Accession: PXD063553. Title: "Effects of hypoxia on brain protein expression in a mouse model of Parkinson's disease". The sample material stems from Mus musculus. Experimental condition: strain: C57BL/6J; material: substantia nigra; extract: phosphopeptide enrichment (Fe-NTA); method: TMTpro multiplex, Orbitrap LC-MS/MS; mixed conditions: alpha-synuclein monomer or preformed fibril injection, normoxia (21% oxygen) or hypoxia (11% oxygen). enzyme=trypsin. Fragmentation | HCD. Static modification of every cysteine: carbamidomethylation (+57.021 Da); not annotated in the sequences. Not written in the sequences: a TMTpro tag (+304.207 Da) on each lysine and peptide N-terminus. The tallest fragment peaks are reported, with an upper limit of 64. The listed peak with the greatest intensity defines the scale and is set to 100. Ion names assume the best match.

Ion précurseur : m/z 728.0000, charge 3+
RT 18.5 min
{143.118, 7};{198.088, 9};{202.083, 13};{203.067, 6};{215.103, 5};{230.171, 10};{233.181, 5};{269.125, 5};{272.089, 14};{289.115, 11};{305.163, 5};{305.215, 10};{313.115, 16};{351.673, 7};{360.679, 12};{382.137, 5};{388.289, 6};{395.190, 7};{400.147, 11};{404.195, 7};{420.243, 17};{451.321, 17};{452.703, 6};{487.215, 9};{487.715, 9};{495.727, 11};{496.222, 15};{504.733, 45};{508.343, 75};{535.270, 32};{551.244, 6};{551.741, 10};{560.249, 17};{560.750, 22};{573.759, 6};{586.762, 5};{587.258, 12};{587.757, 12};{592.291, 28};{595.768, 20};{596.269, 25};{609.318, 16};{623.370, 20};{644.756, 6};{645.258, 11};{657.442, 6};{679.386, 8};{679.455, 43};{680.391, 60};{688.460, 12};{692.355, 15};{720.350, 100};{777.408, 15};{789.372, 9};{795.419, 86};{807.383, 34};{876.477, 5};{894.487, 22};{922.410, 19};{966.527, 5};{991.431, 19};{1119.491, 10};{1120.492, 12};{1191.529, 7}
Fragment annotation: internal-SD (203.07), internal-VD (215.10), whole tag (305.22), b(1) (420.24), y(1) (451.32), y(2) (508.34), b(2) (535.27), b(3) (592.29), y(3) (623.37), y(4) (680.39), a(4) (692.36), b(4) (720.35), y(5)-H2O (777.41), b(5)-H2O (789.37), y(5) (795.42), b(5) (807.38), y(6)-H2O (876.48), y(6) (894.49), b(6) (922.41), b(7)-H3PO4 (991.43), b(8)-H3PO4 (1119.49), b(8)-H3PO4 isotope (1120.49)
Potential peptides:
1. DDGQSDS(+79.97)QAVDGDGK [99%]
PTMs: phosphorylation on S7
Elemental formula: C72[13C]14H139N20[15N]4O39P
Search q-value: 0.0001
Source protein: Chromogranin-A (Chga, P26339)
Taxon: Mus musculus
Measured neutral mass: 2180.978 Da
Order not shown by the fragments: S7-A9